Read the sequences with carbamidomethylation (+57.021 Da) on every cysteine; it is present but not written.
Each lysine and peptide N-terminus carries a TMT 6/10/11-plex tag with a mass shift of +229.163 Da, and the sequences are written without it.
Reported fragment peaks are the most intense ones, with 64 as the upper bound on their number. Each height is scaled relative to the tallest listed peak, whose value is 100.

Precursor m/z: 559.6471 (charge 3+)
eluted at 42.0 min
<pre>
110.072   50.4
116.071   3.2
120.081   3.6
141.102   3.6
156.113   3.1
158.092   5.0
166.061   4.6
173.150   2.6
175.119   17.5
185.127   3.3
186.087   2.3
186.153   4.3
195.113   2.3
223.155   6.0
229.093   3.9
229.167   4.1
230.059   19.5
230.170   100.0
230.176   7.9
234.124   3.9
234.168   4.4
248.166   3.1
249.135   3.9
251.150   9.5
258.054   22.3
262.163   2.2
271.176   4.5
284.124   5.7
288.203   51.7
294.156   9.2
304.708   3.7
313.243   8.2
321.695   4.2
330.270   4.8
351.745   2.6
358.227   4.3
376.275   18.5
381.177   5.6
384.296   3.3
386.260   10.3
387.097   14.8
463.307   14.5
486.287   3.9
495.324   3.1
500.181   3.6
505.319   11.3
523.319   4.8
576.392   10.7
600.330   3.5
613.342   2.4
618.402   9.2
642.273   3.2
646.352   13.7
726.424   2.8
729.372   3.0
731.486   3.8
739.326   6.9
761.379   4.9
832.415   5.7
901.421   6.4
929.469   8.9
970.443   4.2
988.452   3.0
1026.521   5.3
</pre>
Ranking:
1. QQNEGDSIISK [90%]
PTMs: only the fixed ones; Theoretical neutral mass: 1675.9147 Da; Mass error: +2.9 ppm; Share of listed intensity explained: 30%; Residues whose order the peaks leave open: G5-D6
Marked peaks:
<pre>
110.072   50.4 (unknown)
116.071   3.2 (unknown)
120.081   3.6 (unknown)
141.102   3.6 (unknown)
156.113   3.1 (unknown)
158.092   5.0 (unknown)
166.061   4.6 (unknown)
173.150   2.6 (unknown)
175.119   17.5 (unknown)
185.127   3.3 (unknown)
186.087   2.3 (unknown)
186.153   4.3 (unknown)
195.113   2.3 (unknown)
223.155   6.0 (y2-H2O++)
229.093   3.9 (unknown)
229.167   4.1 (unknown)
230.059   19.5 (unknown)
230.170   100.0 (intact tag)
230.176   7.9 (unknown)
234.124   3.9 (unknown)
234.168   4.4 (unknown)
248.166   3.1 (unknown)
249.135   3.9 (unknown)
251.150   9.5 (unknown)
258.054   22.3 (unknown)
262.163   2.2 (unknown)
271.176   4.5 (unknown)
284.124   5.7 (unknown)
288.203   51.7 (unknown)
294.156   9.2 (unknown)
304.708   3.7 (unknown)
313.243   8.2 (unknown)
321.695   4.2 (unknown)
330.270   4.8 (unknown)
351.745   2.6 (unknown)
358.227   4.3 (b1)
376.275   18.5 (y1)
381.177   5.6 (unknown)
384.296   3.3 (unknown)
386.260   10.3 (unknown)
387.097   14.8 (unknown)
463.307   14.5 (y2)
486.287   3.9 (b2)
495.324   3.1 (unknown)
500.181   3.6 (unknown)
505.319   11.3 (unknown)
523.319   4.8 (unknown)
576.392   10.7 (y3)
600.330   3.5 (b3)
613.342   2.4 (unknown)
618.402   9.2 (unknown)
642.273   3.2 (unknown)
646.352   13.7 (unknown)
726.424   2.8 (unknown)
729.372   3.0 (b4)
731.486   3.8 (unknown)
739.326   6.9 (unknown)
761.379   4.9 (unknown)
832.415   5.7 (unknown)
901.421   6.4 (b6)
929.469   8.9 (unknown)
970.443   4.2 (b7-H2O)
988.452   3.0 (b7)
1026.521   5.3 (unknown)
</pre>

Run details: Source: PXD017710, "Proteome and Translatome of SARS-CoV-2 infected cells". Sample origin: Homo sapiens. Experimental condition: run type: fraction series; material: cells; fraction: 3. Protease: trypsin. Acquisition details: instrument Q Exactive HF, fragmentation HCD.